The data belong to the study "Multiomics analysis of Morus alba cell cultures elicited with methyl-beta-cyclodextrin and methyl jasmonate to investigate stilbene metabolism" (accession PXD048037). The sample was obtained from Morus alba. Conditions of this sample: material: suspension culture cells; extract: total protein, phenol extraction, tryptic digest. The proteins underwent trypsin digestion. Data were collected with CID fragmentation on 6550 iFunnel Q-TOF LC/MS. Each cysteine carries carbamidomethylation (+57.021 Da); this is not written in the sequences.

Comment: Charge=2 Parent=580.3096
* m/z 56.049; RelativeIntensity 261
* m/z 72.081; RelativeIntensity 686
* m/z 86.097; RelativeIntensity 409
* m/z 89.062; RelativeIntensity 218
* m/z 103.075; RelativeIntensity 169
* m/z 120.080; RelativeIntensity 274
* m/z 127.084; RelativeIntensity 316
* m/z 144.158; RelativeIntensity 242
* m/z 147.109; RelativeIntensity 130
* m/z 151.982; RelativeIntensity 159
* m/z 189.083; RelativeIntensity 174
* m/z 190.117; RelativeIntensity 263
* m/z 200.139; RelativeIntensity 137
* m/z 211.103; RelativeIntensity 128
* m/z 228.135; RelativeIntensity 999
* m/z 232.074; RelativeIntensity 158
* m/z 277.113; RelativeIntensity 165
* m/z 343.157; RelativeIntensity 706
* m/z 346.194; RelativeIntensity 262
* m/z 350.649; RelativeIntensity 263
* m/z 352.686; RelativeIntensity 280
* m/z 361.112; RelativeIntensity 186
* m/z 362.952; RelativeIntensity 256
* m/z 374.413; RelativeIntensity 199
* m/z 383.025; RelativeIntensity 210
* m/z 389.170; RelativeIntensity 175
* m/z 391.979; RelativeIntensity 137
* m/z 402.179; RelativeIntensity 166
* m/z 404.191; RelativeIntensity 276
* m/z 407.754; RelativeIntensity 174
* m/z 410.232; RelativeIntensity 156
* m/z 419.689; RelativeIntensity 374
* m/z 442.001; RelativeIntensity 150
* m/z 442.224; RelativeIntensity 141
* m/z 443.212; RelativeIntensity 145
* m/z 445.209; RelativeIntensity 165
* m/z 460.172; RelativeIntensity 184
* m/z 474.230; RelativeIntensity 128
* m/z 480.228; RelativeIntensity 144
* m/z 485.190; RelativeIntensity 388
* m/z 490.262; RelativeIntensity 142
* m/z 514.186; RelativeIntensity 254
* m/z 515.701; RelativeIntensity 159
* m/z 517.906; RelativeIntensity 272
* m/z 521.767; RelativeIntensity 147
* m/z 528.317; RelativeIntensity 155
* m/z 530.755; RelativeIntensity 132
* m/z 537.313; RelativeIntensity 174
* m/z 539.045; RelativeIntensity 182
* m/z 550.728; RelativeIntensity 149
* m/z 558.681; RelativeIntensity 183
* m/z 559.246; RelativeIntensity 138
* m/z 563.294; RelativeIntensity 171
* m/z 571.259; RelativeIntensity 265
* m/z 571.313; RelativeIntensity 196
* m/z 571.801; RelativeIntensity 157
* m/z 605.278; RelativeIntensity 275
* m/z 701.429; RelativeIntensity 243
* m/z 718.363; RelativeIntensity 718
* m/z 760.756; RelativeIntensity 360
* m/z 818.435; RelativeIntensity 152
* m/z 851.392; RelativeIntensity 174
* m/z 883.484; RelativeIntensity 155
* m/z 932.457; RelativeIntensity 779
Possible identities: {"VQDVLDSVER": "90%"}
Molecular formula: C48H82N14O19
Theoretical neutral mass: 1158.5881 Da
Share of listed intensity explained: 34%
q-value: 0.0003
Precursor neutral mass: 1158.605 Da
Fragment ions: {"b2": 228.135, "y8": 932.457, "y6": 718.363, "b3": 343.157, "immonium V": 72.081, "immonium L/I": 86.097, "y5": 605.278, "internal DVLD": 443.212, "y4": 490.262, "b4": 442.224, "a2": 200.139, "y9++": 530.755, "b2-NH3": 211.103}